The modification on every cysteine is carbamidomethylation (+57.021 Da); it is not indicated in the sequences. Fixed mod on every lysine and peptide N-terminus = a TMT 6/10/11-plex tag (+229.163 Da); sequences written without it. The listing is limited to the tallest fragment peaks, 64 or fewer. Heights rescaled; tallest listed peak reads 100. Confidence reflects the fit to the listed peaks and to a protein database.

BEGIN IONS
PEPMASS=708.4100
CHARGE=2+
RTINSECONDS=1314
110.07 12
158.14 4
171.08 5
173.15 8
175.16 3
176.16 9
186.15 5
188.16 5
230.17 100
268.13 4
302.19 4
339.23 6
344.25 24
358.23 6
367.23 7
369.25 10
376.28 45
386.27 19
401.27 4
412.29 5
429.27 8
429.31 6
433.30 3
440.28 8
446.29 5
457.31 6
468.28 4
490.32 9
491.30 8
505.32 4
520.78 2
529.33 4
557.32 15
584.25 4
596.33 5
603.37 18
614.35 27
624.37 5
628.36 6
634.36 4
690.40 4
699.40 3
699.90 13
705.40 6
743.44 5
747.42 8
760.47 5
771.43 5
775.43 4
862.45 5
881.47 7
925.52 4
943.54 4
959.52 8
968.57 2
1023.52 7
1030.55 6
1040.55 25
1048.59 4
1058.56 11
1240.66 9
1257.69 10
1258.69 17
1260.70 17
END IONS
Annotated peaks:
230.17 → intact tag
376.28 → y1
1040.55 → b7
386.27 → b1
699.90 → p-17(2+)
110.07 → imm(H)
959.52 → y6
440.28 → b2-17
491.30 → y2
1023.52 → b7-17
429.31 → a2
457.31 → b2
628.36 → y3
1030.55 → y7
771.43 → b5-17
624.37 → b4-17
925.52 → b6
775.43 → y4
584.25 → int. PSFHD
699.40 → p-18(2+)
520.78 → b7(2+)
Best candidate: RAPSFHDK
Probability: 0.90
Formula: C58[13C]8H104N16[15N]2O16
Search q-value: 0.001
Stretches of unproven order: P3-S4

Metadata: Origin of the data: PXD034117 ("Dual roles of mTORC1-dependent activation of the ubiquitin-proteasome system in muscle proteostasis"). The sample was sourced from Mus musculus. Recorded for this sample: material: skeletal muscle. Proteins were cut into peptides with trypsin. Analysis was carried out on Q Exactive HF.